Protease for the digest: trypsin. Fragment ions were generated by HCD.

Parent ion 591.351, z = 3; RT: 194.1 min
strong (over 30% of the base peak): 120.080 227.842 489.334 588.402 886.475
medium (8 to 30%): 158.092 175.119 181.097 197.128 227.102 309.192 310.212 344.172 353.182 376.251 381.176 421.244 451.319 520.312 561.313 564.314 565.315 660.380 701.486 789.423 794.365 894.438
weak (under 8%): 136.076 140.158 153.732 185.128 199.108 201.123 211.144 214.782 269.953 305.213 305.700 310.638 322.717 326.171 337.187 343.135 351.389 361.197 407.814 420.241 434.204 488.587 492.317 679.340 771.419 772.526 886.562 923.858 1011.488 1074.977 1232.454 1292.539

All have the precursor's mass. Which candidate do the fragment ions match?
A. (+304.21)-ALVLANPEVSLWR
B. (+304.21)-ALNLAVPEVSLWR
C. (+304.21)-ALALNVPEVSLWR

Selected: A, (+304.21)-ALVLANPEVSLWR. Compare the matched b and y ions: 12 for A, 9 for B and 9 for C.

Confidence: near certain
Labelled peaks: y1-NH3 (158.092), y1 (175.119), int(LA) (185.128), int(PE-CO) (199.108), int(SL) (201.123), int(PE) (227.102), whole tag (305.213), int(PEV) (326.171), y2-NH3 (344.172), y2 (361.197), b1 (376.251), b2 (489.334), y4 (561.313), b3 (588.402), y5 (660.380), b4 (701.486), y6-H2O (771.419), b5 (772.526), y6 (789.423), y7 (886.475), b6 (886.562)